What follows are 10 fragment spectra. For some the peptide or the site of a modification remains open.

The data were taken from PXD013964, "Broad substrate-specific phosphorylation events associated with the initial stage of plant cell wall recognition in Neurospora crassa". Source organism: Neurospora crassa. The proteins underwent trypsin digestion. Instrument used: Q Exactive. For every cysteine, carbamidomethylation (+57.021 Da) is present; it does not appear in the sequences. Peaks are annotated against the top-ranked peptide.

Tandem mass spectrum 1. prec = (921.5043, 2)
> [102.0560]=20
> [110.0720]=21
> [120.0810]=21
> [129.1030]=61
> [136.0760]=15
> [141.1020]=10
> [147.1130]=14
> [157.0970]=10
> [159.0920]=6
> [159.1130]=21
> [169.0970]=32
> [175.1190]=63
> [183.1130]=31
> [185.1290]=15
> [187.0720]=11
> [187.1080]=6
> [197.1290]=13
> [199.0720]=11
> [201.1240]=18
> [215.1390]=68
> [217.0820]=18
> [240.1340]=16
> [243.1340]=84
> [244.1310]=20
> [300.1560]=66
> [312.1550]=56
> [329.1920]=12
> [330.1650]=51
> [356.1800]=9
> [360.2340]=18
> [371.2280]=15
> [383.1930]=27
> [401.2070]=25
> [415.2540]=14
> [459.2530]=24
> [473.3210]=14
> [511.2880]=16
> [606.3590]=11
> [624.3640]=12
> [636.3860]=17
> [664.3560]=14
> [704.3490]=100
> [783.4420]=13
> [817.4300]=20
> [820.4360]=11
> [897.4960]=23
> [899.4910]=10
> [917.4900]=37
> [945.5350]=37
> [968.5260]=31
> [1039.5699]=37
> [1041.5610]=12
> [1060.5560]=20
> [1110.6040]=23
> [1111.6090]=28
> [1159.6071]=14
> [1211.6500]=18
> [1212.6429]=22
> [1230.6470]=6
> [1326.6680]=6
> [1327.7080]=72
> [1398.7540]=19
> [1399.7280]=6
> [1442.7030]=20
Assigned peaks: 175.1190: y1, 704.3490: y6, 817.4300: y7, 945.5350: y8, 1060.5560: y9, 1159.6071: y10, 1230.6470: y11, 1327.7080: y12, 664.3560: y12^2, 1398.7540: y13, 201.1240: b2, 330.1650: b3, 1212.6429: y11-H2O, 183.1130: b2-H2O, 312.1550: b3-H2O, 240.1340: int APA, 383.1930: int PAVD, 511.2880: int PAVDK, 102.0560: imm E, 120.0810: imm F
Putative peptide: LSEIAPAVDKIPNGFNR isolated at M+1
Confidence in the match: firm, 99%

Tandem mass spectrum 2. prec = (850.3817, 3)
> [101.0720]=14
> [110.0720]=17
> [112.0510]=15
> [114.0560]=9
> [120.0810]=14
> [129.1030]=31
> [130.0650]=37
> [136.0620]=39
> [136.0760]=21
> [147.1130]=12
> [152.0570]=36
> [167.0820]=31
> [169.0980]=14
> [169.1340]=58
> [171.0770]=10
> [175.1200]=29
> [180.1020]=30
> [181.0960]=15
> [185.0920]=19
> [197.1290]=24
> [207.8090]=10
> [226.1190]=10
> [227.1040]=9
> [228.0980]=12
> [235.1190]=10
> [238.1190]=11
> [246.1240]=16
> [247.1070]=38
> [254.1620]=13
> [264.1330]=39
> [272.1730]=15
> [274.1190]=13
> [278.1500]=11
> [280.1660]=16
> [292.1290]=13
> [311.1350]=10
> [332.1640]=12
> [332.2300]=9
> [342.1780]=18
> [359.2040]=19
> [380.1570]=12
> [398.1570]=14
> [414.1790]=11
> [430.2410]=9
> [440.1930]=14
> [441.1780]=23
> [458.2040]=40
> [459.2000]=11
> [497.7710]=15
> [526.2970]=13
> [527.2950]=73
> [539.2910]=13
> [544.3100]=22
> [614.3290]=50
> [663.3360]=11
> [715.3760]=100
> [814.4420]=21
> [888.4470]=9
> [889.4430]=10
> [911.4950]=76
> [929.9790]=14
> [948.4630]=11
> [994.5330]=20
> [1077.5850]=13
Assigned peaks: 175.1200: y1, 359.2040: y3, 430.2410: y4, 527.2950: y5, 614.3290: y6, 715.3760: y7, 814.4420: y8, 911.4950: y9, 292.1290: b2, 342.1780: y3-NH3, 994.5330: y10-H3PO4, 497.7710: y10-H3PO4^2, 274.1190: b2-H2O, 101.0720: a1, 264.1330: a2, 167.0820: int SP-H2O, 169.0980: int PA, 169.1340: int PV-CO, 185.0920: int SP, 197.1290: int PV, 235.1190: int PH, 110.0720: imm H, 120.0810: imm F, 136.0760: imm Y
Putative peptide: QYTT(ph)PPHTFTTTT(ph)PVTSPAPSR isolated at M+1
Confidence in the match: tentative, 55%
Alternative assignments: QYT(ph)TPPHTFTTTT(ph)PVTSPAPSR isolated at M+1, speculative, 15%; QYTTPPHTFT(ph)TTT(ph)PVTSPAPSR isolated at M+1, speculative, 5%
These differ only in where the modification sits.

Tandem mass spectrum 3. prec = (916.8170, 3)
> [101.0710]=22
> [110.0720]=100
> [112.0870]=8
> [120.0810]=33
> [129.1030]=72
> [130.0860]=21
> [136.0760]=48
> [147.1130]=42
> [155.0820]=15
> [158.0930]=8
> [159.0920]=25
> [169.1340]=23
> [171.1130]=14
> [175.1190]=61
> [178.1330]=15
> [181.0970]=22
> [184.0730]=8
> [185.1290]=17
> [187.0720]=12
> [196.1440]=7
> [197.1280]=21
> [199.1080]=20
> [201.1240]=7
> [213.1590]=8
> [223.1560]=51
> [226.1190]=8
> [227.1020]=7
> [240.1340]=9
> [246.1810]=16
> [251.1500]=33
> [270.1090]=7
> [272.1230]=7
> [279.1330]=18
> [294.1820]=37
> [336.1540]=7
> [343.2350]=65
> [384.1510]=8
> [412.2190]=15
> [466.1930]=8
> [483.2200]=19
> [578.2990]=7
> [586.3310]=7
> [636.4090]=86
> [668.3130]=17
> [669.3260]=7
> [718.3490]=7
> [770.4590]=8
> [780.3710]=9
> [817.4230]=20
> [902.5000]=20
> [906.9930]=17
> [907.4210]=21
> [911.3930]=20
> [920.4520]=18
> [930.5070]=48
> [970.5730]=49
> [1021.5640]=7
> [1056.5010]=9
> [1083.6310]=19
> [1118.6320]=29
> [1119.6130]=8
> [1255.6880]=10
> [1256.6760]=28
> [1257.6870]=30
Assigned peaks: 147.1130: y1, 246.1810: y2, 343.2350: y3, 636.4090: y6, 1021.5640: y10, 1118.6320: y11, 718.3490: b6, 817.4230: b7, 930.5070: b8, 129.1030: y1-H2O, 130.0860: y1-NH3, 270.1090: int GDP, 294.1820: int VPP, 384.1510: int PGDN, 483.2200: int PGDNV, 112.0870: imm R-NH3, 120.0810: imm F
Putative peptide: FSRPTEVLPTLSEGDPGDNVPPVPVK isolated at M+1
Confidence in the match: good, 90%

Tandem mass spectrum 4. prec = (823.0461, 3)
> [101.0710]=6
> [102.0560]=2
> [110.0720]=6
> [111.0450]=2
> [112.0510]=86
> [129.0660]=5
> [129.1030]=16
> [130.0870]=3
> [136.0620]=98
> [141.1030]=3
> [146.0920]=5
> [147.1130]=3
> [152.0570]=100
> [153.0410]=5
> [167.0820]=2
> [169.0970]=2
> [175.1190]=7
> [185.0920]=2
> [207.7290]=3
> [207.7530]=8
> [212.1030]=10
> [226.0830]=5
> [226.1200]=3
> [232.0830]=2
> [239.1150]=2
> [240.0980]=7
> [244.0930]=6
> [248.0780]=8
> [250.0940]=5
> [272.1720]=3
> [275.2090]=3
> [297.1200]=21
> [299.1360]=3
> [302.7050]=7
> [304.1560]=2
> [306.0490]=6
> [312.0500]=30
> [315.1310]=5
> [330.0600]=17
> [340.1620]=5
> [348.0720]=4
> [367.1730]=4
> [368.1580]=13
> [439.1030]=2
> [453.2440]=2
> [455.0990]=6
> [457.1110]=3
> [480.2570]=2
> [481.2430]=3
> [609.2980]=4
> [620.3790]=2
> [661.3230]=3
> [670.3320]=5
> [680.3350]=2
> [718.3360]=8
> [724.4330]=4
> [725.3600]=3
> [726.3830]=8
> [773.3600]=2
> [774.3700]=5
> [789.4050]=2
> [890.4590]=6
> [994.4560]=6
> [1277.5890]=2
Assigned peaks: 147.1130: y1, 275.2090: y2, 789.4050: y7, 890.4590: y8, 129.1030: y1-H2O, 130.0870: y1-NH3, 239.1150: b2-H2O, 240.0980: b2-NH3, 297.1200: b3-NH3, 367.1730: b4-H2O, 368.1580: b4-NH3, 480.2570: b5-H2O, 481.2430: b5-NH3, 609.2980: b6-H2O, 680.3350: b7-H2O, 994.4560: b10-H2O, 101.0710: a1, 102.0560: imm E
Putative peptide: QQGAIEAAQDPNSS(ph)VTAENAEKK isolated at M+1
Confidence in the match: speculative, 30%
Alternative assignments: QQGAIEAAQDPNS(ph)SVTAENAEKK isolated at M+1, speculative, 30%
These differ only in where the modification sits.

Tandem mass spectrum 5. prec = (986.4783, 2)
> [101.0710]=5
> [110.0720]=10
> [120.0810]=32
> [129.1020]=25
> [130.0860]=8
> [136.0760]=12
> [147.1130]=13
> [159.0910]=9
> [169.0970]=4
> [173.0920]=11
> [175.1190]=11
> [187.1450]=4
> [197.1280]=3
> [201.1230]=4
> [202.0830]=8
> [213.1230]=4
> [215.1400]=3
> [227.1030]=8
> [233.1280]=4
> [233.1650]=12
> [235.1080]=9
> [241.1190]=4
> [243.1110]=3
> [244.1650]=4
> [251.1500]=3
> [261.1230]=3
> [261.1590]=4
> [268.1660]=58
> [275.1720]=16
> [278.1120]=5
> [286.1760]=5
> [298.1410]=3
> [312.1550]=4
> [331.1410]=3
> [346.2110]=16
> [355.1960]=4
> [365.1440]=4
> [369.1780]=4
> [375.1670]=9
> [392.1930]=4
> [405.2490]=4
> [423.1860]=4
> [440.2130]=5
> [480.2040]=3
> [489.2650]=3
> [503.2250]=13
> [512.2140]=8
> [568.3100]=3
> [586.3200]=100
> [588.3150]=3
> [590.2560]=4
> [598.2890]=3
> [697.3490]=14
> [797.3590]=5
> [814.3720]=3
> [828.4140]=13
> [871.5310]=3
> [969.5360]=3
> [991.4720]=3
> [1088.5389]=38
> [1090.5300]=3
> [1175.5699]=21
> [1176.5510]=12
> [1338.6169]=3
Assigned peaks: 147.1130: y1, 275.1720: y3, 346.2110: y4, 489.2650: y5, 586.3200: y6, 828.4140: y8, 1088.5389: y10, 1175.5699: y11, 1338.6169: y12, 173.0920: b2, 286.1760: b3, 129.1020: y1-H2O, 130.0860: y1-NH3, 201.1230: y2-NH3, 568.3100: y6-H2O, 697.3490: y7-NH3, 268.1660: b3-H2O, 187.1450: int TI-CO, 197.1280: int TI-H2O, 202.0830: int SN, 213.1230: int PE(me)-CO, 215.1400: int TI, 233.1280: int PY-CO, 233.1650: int IF-CO, 235.1080: int FS, 241.1190: int PE(me), 243.1110: int NQ, 261.1230: int PY, 261.1590: int IF, 278.1120: int NY, 312.1550: int PE(me)A, 365.1440: int SNY, 369.1780: int QPE(me), 375.1670: int PYN, 440.2130: int QPE(me)A, 503.2250: int PYNQ, 512.2140: int FSNY, 101.0710: imm Q, 120.0810: imm F, 136.0760: imm Y
Putative peptide: ATIFSNYSPYNQPE(me)AGAK
Confidence in the match: good, 90%

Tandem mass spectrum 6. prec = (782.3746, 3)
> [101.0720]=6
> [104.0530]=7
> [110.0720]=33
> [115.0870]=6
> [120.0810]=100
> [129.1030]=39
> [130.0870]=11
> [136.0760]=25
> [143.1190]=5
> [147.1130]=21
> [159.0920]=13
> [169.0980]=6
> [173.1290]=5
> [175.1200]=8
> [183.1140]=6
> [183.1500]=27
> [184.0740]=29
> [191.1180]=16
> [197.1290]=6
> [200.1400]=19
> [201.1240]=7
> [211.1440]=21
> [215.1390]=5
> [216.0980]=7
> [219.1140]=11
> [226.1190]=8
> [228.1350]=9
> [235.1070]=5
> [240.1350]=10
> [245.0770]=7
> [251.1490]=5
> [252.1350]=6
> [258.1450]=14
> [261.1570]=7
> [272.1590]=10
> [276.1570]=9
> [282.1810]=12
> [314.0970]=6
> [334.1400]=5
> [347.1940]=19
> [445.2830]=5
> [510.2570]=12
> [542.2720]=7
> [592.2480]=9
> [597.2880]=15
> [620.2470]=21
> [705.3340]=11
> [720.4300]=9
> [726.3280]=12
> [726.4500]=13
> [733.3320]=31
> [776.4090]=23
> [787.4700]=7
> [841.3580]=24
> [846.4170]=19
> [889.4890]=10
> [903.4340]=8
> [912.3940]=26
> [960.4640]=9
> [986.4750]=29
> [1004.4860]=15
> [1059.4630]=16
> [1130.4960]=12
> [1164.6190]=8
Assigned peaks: 147.1130: y1, 276.1570: y2, 347.1940: y3, 510.2570: y4, 597.2880: y5, 726.3280: y6, 841.3580: y7, 912.3940: y8, 1059.4630: y9, 1130.4960: y10, 620.2470: b5, 733.3320: b6, 846.4170: b7, 903.4340: b8, 1004.4860: b9, 129.1030: y1-H2O, 130.0870: y1-NH3, 258.1450: y2-H2O, 986.4750: b9-H2O, 542.2720: b10-H2O^2, 592.2480: a5, 705.3340: a6, 183.1500: int PL-CO, 191.1180: int AF-CO, 211.1440: int PL, 219.1140: int AF, 235.1070: int YA, 245.0770: int DE, 251.1490: int HL, 272.1590: int IGT, 282.1810: int PLA, 334.1400: int FAD, 110.0720: imm H, 120.0810: imm F, 136.0760: imm Y
Putative peptide: DGFYHLIGTPLAFADESYAEK isolated at M+1
Confidence in the match: firm, 99%

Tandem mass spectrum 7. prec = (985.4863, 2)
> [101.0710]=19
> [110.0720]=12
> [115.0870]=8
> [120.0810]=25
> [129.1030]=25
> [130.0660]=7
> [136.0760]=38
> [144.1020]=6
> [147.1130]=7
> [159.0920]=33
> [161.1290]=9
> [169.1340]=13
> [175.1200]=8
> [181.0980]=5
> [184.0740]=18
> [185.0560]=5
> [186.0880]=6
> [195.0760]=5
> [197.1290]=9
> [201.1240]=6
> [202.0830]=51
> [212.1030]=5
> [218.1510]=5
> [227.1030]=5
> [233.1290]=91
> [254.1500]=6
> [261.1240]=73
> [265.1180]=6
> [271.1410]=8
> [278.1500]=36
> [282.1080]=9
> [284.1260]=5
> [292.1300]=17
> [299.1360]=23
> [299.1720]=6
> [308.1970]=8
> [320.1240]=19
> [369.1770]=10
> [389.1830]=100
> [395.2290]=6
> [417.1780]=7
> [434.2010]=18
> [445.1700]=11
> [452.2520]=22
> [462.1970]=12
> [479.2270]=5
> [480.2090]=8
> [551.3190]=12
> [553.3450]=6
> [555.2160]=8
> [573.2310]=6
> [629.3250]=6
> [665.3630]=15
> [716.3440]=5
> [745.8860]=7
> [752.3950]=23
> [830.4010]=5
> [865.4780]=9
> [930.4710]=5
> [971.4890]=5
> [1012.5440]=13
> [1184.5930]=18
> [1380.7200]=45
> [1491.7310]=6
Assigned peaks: nothing assigned
Putative peptide: unidentified

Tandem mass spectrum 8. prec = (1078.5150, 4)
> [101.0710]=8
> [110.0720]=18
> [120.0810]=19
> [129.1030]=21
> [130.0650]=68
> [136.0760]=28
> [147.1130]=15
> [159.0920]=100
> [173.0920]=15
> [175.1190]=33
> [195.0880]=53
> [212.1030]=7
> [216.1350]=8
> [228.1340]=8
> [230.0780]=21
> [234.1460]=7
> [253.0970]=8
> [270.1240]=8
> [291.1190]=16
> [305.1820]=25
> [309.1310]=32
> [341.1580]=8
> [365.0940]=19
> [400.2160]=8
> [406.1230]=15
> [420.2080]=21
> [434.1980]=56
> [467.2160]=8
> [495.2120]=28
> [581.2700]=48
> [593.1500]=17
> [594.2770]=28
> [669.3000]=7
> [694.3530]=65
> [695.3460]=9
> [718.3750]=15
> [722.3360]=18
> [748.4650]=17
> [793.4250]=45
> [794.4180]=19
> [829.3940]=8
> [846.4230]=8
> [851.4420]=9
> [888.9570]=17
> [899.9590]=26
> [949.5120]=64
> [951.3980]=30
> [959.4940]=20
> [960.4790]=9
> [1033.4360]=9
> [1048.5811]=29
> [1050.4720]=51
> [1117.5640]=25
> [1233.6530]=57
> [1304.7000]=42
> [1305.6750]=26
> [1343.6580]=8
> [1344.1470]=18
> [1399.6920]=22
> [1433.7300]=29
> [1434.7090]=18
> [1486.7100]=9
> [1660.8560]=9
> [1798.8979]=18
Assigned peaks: 147.1130: y1, 234.1460: y2, 305.1820: y3, 420.2080: y4, 718.3750: y7, 846.4230: y8, 1117.5640: y11, 1399.6920: y14, 851.4420: y17^2, 1798.8979: y18, 899.9590: y18^2, 1343.6580: y26^2, 195.0880: b2, 309.1310: b3, 495.2120: b4, 594.2770: b5, 722.3360: b6, 951.3980: b8, 1050.4720: b9, 669.3000: b11^2, 129.1030: y1-H2O, 216.1350: y2-H2O, 829.3940: y8-NH3, 959.4940: y19-H2O^2, 291.1190: b3-H2O, 1033.4360: b9-NH3, 467.2160: a4, 173.0920: int TA, 212.1030: int PN, 228.1340: int VQ, 230.0780: int ND, 400.2160: int PSSK, 101.0710: imm Q, 110.0720: imm H, 136.0760: imm Y, 159.0920: imm W
Putative peptide: GHNWVQNDVWTAVDGYTMGQLHPSSKPNASALQNALDASK isolated at M+3
Confidence in the match: tentative, 55%
Alternative assignments: GHNWVQNDVWTAVDGYTMGQ(deam)LHPSSKPNASALQNALDASK isolated at M+2, speculative, 30%
The 1 Da shift has two readings: isotope or deamidation.

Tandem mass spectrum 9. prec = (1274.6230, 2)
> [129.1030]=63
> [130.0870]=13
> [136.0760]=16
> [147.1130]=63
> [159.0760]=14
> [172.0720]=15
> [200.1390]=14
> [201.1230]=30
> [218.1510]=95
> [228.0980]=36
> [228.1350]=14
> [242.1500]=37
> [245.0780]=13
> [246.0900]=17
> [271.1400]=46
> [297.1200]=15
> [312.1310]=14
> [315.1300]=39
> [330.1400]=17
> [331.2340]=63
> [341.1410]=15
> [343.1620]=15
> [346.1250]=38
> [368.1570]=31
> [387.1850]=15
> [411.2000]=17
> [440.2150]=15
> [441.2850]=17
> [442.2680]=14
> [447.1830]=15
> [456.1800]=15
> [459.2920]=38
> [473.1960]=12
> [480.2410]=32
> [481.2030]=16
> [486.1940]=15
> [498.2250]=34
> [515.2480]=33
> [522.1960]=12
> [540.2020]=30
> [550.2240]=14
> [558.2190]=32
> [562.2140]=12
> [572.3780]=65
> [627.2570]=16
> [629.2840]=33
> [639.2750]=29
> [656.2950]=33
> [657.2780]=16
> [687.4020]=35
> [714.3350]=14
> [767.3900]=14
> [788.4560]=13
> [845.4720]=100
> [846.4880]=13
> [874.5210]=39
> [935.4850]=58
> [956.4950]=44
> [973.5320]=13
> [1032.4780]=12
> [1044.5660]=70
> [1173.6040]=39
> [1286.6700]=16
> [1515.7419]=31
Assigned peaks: 147.1130: y1, 218.1510: y2, 331.2340: y3, 459.2920: y4, 572.3780: y5, 687.4020: y6, 788.4560: y7, 845.4720: y8, 973.5320: y9, 1044.5660: y10, 1173.6040: y11, 159.0760: b2, 1032.4780: b11, 129.1030: y1-H2O, 130.0870: y1-NH3, 200.1390: y2-H2O, 201.1230: y2-NH3, 441.2850: y4-H2O, 442.2680: y4-NH3, 956.4950: y9-NH3, 228.0980: b3-H2O, 315.1300: b4-H2O, 558.2190: b7-NH3, 656.2950: b8-H2O, 657.2780: b8-NH3, 172.0720: int NG, 228.1350: int NI, 242.1500: int LQ, 246.0900: int MN, 271.1400: int NGV, 330.1400: int SANG, 343.1620: int IND, 387.1850: int GTDL
Putative peptide: ASSSANGVMNINDLEAQGTDLQIAK isolated at M+1
Confidence in the match: firm, 98%

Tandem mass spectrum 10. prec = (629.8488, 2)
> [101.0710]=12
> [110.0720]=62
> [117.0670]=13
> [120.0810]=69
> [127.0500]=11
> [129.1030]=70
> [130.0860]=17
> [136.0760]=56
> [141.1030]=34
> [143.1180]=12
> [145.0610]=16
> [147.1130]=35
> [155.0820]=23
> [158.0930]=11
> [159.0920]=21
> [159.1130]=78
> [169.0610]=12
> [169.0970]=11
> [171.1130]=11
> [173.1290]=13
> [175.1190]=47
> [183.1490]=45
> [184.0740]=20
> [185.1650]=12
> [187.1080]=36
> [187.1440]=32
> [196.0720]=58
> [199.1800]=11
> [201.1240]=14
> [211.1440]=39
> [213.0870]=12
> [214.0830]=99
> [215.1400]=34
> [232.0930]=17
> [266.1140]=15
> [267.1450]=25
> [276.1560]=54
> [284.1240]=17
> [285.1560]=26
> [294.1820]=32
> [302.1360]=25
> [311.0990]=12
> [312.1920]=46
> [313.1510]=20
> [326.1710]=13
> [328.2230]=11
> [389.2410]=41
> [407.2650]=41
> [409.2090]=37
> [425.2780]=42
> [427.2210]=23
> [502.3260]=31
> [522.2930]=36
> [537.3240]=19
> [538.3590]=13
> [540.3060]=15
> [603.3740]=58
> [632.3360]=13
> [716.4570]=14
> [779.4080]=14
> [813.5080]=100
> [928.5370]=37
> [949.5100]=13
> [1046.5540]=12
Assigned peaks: nothing assigned
Putative peptide: unidentified